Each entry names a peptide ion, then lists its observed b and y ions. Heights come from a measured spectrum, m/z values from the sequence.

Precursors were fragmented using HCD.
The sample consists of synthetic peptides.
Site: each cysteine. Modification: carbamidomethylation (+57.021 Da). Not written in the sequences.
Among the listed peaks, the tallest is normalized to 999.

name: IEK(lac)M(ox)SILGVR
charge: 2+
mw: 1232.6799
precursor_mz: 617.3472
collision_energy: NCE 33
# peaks
(175.119,535) <y1>
(243.134,420) <b2>
(274.187,87) <y2>
(331.209,536) <y3>
(443.250,333) <b3>
(444.293,554) <y4>
(496.284,348) <y8++>
(557.377,220) <y5>
(590.285,36) <b4>
(644.409,999) <y6>
(677.317,30) <b5>
(791.444,725) <y7>
(991.560,495) <y8>
(1120.603,222) <y9>
END

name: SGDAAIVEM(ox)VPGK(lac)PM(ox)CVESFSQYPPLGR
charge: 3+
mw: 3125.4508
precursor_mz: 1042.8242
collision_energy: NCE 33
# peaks
(145.061,21) <b2>
(175.119,56) <y1>
(232.140,147) <y2>
(260.088,122) <b3>
(331.125,148) <b4>
(345.224,15) <y3>
(402.162,205) <b5>
(442.277,161) <y4>
(515.246,52) <b6>
(539.330,999) <y5>
(672.329,21) <b13++>
(702.393,670) <y6>
(794.373,23) <b15++>
END

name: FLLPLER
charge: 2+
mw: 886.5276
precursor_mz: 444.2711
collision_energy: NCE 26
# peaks
(175.119,50) <y1>
(257.653,180) <y4++>
(261.160,609) <b2>
(314.195,110) <y5++>
(374.244,40) <b3>
(417.246,30) <y3>
(514.298,999) <y4>
(627.382,609) <y5>
(740.466,80) <y6>
END

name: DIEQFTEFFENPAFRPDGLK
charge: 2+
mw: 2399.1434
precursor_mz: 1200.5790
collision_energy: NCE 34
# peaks
(147.113,253) <y1>
(229.118,808) <b2>
(260.197,131) <y2>
(317.218,164) <y3>
(358.161,567) <b3>
(486.219,283) <b4>
(529.298,288) <y5>
(685.399,179) <y6>
(832.468,200) <y7>
(903.505,125) <y8>
(1000.557,999) <y9>
(1114.600,699) <y10>
(1243.643,507) <y11>
(1390.711,522) <y12>
(1537.780,567) <y13>
(1666.822,256) <y14>
(1767.870,507) <y15>
(1914.938,135) <y16>
END

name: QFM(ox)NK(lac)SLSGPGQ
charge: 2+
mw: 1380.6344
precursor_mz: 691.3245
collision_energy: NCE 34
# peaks
(147.076,528) <y1>
(204.098,331) <y2>
(276.134,42) <b2>
(301.151,999) <y3>
(358.172,527) <y4>
(423.170,97) <b3>
(445.204,215) <y5>
(537.213,84) <b4>
(737.329,33) <b5>
(824.361,84) <b6>
(1081.498,45) <b9>
END